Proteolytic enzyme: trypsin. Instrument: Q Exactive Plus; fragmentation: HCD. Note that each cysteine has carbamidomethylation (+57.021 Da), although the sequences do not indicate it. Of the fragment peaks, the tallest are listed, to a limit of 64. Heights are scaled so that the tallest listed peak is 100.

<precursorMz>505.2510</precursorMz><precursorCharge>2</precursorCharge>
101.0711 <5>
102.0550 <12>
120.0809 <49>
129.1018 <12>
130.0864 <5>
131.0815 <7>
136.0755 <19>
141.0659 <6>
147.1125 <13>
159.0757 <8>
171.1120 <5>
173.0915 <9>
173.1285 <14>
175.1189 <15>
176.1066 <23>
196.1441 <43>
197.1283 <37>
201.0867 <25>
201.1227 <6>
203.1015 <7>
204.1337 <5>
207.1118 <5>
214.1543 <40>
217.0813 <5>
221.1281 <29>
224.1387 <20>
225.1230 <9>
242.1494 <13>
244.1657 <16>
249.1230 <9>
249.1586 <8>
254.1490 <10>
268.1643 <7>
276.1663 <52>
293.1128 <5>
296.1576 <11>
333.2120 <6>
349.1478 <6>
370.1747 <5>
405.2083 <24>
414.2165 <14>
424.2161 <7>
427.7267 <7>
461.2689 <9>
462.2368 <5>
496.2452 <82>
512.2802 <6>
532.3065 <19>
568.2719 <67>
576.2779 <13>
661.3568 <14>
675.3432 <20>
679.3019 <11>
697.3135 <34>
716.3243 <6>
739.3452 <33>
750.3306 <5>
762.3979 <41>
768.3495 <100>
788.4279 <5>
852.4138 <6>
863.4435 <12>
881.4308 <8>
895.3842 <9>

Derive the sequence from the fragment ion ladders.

The precursor is at m/z 505.2510, its charge is 2+, and its neutral mass is 1008.487 Da.

Reading from the C-terminal end, the y series starts at water plus a proton (19.018):
y1 175.1189: +156.1011 = R
y2 276.1663: +101.0474 = T
y3 405.2083: +129.0420 = E
y4 568.2719: +163.0636 = Y
y5 697.3135: +129.0416 = E
y6 768.3495: +71.0360 = A
y7 881.4308: +113.0813 = L/I
What remains between the final y ion and the whole peptide (MH+)? 128.06 = Q

Result: QLAEYETR, 1008.488 Da (calculated). The mass differences alone cannot distinguish L from I.

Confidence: high, 99%
Marked peaks: 175.1189 (y1 +R), 276.1663 (y2 +T), 405.2083 (y3 +E), 568.2719 (y4 +Y), 697.3135 (y5 +E), 768.3495 (y6 +A), 881.4308 (y7 +L), 242.1494 (b2 +QL), 679.3019 (y5-H2O), 224.1387 (b2-H2O), 225.1230 (b2-NH3), 296.1576 (b3-NH3), 424.2161 (b4-H2O), 716.3243 (b6-H2O), 101.0711 (a1), 214.1543 (a2), 496.2452 (precursor-H2O^2), 173.0915 (AE-CO internal), 201.0867 (AE internal), 293.1128 (EY internal), 102.0550 (E immonium), 136.0755 (Y immonium)